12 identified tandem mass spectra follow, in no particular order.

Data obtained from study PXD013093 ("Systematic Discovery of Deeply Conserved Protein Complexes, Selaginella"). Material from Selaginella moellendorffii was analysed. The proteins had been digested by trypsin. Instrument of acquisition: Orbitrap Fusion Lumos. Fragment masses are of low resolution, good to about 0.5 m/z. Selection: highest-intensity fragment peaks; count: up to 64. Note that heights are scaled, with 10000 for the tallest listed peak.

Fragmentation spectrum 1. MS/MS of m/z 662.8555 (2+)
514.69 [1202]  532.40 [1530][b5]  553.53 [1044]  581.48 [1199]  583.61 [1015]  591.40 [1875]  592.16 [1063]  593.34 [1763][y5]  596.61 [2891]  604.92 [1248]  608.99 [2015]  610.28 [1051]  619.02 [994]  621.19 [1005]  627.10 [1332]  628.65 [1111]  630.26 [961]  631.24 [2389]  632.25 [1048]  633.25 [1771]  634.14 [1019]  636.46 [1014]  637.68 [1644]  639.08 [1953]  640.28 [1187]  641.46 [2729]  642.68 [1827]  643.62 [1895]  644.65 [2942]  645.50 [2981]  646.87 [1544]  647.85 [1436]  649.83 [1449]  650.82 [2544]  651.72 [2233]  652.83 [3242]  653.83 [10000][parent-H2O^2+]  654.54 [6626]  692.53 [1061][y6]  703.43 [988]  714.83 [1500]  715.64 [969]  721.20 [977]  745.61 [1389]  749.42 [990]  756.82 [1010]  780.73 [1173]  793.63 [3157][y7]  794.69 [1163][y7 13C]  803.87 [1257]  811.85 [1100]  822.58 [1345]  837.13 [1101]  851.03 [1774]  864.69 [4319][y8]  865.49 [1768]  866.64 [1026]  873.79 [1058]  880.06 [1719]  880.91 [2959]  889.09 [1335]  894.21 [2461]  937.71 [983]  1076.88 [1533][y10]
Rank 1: FTVLATVESETK
Estimated probability: 90%
Mods: none | Monoisotopic mass: 1323.6922 Da | Cleavages seen: 5 of 11

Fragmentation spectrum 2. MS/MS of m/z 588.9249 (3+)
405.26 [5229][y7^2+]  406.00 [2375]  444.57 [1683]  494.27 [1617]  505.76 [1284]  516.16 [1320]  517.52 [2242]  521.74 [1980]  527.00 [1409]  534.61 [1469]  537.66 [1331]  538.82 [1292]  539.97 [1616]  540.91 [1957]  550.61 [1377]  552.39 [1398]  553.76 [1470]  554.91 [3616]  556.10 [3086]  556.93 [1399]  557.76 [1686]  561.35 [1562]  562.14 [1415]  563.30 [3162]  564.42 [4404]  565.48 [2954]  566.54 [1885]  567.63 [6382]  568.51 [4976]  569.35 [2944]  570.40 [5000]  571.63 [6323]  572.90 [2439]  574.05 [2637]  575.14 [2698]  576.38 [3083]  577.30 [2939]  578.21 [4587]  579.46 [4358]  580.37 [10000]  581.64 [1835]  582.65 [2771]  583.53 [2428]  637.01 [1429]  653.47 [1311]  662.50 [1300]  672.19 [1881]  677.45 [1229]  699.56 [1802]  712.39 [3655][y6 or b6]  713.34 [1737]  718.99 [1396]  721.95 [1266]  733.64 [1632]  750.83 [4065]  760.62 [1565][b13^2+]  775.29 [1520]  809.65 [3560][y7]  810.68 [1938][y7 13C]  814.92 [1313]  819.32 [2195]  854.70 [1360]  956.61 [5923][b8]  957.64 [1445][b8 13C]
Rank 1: HQLDAM[Oxidation]EDPEEAHAR
Estimated probability: 95%
Mods: oxidation on M6 | Monoisotopic mass: 1763.7533 Da | Cleavages seen: 2 of 14

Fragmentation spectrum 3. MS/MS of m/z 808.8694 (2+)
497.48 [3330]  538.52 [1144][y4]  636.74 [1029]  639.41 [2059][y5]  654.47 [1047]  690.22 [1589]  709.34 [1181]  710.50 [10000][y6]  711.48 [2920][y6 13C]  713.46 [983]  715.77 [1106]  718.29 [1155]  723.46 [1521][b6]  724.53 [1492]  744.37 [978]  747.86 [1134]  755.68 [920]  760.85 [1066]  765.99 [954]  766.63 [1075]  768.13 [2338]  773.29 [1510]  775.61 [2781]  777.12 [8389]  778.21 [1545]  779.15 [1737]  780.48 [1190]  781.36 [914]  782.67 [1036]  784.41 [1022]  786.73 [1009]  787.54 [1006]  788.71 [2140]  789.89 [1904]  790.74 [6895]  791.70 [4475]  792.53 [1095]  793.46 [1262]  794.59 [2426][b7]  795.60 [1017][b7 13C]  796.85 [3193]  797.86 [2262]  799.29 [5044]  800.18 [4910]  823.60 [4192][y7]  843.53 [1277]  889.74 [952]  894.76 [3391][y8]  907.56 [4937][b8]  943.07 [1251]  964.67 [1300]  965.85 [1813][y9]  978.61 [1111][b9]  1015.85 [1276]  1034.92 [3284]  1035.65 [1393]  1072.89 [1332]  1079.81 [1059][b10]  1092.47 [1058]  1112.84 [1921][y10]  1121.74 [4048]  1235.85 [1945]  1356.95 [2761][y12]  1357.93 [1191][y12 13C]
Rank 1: LM[Oxidation]DEM[Oxidation]AAIATEAYR
Estimated probability: 99%
Mods: oxidation on M2 and oxidation on M5 | Monoisotopic mass: 1615.7222 Da | Cleavages seen: 8 of 13

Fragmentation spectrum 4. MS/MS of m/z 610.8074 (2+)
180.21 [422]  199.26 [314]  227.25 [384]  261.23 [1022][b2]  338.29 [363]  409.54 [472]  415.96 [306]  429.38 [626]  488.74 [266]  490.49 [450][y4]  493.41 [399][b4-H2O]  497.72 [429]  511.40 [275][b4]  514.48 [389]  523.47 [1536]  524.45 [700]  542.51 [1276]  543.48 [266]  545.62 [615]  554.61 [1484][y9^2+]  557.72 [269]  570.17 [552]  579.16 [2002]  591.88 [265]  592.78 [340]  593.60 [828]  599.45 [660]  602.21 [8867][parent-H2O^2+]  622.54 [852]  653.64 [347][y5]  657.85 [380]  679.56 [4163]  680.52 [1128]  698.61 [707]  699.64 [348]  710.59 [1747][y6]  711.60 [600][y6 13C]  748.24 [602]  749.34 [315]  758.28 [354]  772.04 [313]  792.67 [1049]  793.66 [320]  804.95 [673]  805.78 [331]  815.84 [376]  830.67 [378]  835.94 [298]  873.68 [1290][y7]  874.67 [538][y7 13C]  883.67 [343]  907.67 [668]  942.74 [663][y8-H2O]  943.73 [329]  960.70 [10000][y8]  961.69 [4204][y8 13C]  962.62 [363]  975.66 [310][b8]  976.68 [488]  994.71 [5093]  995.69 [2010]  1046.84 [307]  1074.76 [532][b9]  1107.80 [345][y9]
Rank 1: LM[Oxidation]SYGYMLVK
Estimated probability: 99%
Mods: oxidation on M2 | Monoisotopic mass: 1219.5981 Da | Cleavages seen: 8 of 9

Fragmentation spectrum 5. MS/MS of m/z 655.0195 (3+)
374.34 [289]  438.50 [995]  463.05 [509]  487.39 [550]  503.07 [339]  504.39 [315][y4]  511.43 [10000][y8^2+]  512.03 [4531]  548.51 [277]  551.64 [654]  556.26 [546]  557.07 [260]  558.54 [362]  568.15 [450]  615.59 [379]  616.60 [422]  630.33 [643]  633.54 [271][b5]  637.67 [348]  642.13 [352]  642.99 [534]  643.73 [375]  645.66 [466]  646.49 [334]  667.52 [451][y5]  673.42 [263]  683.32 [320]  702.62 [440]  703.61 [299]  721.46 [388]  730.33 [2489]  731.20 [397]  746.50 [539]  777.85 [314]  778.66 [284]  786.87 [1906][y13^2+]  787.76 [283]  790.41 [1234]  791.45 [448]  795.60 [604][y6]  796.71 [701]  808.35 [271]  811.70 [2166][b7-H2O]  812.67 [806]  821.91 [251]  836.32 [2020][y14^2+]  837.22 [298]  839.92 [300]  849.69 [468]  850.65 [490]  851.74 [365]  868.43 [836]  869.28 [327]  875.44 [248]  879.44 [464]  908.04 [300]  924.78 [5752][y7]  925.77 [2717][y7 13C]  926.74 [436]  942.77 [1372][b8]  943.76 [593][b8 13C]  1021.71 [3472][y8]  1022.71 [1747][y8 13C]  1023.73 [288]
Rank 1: EYVIKPVIPEQYLDEK
Estimated probability: 99%
Mods: none | Monoisotopic mass: 1962.0350 Da | Cleavages seen: 8 of 15

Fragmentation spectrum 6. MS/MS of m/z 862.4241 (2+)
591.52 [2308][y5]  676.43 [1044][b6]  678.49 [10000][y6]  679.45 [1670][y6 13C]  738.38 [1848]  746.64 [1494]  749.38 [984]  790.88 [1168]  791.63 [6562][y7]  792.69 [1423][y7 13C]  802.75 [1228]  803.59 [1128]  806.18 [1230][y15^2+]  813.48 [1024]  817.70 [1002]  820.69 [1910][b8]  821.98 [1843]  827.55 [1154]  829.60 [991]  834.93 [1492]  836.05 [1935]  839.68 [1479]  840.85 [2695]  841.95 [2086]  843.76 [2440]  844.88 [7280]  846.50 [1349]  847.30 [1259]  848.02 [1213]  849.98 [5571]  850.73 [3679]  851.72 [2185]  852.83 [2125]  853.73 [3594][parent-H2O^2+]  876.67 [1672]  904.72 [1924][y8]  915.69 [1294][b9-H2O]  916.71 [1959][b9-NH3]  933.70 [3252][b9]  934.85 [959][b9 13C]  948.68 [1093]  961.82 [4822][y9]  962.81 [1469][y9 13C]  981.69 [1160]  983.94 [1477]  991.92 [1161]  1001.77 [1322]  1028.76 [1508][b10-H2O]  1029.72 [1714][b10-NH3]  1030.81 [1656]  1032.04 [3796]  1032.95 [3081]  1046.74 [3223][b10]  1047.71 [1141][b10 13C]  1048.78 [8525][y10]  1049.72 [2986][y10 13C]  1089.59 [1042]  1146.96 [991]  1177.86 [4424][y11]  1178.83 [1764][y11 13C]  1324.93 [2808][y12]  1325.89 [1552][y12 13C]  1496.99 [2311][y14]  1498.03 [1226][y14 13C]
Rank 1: LNGDFESGLISSDEIK
Estimated probability: 99%
Mods: none | Monoisotopic mass: 1722.8312 Da | Cleavages seen: 10 of 15 | Species: Selaginella moellendorffii

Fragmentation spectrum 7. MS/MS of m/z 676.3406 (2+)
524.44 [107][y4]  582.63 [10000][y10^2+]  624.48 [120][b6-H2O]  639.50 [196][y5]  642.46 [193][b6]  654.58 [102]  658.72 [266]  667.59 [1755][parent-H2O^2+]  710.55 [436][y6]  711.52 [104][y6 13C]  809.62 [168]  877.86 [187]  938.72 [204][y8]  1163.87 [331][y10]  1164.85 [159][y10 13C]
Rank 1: STPQEVADYTLK
Estimated probability: 99%
Mods: none | Monoisotopic mass: 1350.6667 Da | Cleavages seen: 5 of 11 | Species: Selaginella moellendorffii

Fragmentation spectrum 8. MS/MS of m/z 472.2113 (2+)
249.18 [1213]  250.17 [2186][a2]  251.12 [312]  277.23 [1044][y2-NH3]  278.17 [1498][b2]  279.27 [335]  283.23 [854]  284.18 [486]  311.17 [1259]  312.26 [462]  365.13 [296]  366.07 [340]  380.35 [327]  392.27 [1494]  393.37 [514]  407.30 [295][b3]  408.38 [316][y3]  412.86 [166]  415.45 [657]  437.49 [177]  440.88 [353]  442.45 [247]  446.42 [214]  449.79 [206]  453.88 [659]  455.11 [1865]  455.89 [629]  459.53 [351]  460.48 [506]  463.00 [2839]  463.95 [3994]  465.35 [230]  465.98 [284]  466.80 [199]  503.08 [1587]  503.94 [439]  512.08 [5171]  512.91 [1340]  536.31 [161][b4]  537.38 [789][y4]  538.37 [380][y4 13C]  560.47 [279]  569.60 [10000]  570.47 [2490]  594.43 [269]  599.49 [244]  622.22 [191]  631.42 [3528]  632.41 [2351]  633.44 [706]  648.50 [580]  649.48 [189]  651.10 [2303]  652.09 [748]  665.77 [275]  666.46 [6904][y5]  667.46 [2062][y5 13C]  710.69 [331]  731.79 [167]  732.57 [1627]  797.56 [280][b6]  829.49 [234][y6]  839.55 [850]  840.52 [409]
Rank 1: NYEENFK
Estimated probability: 90%
Mods: none | Monoisotopic mass: 942.4083 Da | Cleavages seen: 5 of 6

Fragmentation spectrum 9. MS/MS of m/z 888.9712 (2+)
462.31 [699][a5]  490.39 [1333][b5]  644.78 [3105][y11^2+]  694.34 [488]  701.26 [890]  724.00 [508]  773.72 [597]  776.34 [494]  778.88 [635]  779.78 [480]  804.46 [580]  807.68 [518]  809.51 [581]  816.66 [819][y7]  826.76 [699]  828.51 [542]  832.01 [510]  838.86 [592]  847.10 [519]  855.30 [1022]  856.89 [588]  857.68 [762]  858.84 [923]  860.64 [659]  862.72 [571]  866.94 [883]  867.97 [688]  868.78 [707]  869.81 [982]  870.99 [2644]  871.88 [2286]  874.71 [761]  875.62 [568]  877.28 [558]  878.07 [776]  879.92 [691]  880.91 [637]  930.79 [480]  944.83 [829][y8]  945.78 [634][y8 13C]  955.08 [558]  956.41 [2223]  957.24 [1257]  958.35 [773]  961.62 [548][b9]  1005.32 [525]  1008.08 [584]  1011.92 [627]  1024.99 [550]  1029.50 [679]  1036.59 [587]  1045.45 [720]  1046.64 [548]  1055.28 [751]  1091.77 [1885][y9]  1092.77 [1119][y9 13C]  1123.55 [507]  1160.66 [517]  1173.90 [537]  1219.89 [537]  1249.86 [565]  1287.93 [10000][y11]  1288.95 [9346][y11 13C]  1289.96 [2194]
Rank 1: AFDGVPVFQSDNLVLR
Estimated probability: 90%
Mods: none | Monoisotopic mass: 1775.9206 Da | Cleavages seen: 4 of 15

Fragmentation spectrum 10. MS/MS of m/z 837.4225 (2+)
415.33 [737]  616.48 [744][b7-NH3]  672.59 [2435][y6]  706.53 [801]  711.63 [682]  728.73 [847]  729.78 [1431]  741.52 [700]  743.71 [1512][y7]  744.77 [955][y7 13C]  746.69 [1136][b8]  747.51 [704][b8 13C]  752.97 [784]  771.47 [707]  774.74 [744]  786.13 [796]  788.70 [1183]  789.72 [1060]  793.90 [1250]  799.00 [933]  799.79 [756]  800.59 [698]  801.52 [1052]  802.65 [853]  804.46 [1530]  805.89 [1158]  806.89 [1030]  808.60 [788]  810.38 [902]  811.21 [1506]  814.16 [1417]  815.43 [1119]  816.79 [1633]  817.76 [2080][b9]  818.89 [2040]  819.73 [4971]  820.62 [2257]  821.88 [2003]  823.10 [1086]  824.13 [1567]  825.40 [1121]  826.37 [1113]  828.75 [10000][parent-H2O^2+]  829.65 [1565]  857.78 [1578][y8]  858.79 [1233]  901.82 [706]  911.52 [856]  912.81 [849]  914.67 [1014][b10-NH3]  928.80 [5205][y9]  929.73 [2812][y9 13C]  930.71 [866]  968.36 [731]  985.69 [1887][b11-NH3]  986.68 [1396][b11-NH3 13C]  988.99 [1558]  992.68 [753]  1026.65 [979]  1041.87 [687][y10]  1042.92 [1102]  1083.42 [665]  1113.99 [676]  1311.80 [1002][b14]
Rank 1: QSSSGDAIANAPVIESK
Estimated probability: 90%
Mods: none | Monoisotopic mass: 1672.8268 Da | Cleavages seen: 6 of 16 | Species: Selaginella moellendorffii

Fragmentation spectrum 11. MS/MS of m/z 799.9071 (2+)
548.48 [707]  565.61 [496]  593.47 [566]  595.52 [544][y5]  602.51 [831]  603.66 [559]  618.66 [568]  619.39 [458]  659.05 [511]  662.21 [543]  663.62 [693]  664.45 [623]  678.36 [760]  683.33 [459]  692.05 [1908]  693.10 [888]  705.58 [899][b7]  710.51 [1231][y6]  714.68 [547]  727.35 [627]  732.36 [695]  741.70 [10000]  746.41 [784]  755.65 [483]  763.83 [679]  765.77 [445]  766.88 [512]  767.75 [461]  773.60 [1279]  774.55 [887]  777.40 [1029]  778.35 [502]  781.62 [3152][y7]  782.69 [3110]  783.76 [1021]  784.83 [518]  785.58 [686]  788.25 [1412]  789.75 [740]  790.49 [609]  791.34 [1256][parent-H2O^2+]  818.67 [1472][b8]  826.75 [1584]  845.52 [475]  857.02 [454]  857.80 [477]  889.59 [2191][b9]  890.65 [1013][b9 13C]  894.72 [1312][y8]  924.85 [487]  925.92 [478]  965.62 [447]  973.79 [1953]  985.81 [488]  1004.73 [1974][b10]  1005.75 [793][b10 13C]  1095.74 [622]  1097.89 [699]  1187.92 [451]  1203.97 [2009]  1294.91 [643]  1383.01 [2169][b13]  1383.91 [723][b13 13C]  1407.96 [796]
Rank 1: FAGSTQLLADSYQVV
Estimated probability: 90%
Mods: none | Monoisotopic mass: 1597.7988 Da | Cleavages seen: 5 of 14

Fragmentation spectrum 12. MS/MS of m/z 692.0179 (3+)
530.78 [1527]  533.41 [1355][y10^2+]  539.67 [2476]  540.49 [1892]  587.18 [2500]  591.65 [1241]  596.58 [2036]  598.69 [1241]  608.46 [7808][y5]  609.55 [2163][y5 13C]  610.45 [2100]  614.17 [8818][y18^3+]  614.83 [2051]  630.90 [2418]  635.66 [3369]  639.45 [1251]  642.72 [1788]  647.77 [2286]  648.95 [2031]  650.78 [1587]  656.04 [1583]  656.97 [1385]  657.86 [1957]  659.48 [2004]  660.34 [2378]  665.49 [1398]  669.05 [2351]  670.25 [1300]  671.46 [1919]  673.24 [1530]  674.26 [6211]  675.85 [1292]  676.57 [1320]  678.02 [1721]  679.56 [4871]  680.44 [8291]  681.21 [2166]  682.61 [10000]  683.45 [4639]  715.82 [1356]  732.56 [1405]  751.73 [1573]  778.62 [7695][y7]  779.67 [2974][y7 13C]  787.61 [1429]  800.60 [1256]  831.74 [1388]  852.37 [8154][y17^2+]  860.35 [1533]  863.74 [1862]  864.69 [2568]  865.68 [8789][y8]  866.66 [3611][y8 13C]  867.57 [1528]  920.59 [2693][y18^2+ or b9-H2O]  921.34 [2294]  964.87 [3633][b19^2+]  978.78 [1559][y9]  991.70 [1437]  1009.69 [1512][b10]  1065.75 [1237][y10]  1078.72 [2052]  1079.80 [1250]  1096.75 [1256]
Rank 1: AYHGSTYASASLSGLPNLHK
Estimated probability: 99%
Mods: none | Monoisotopic mass: 2073.0280 Da | Cleavages seen: 8 of 19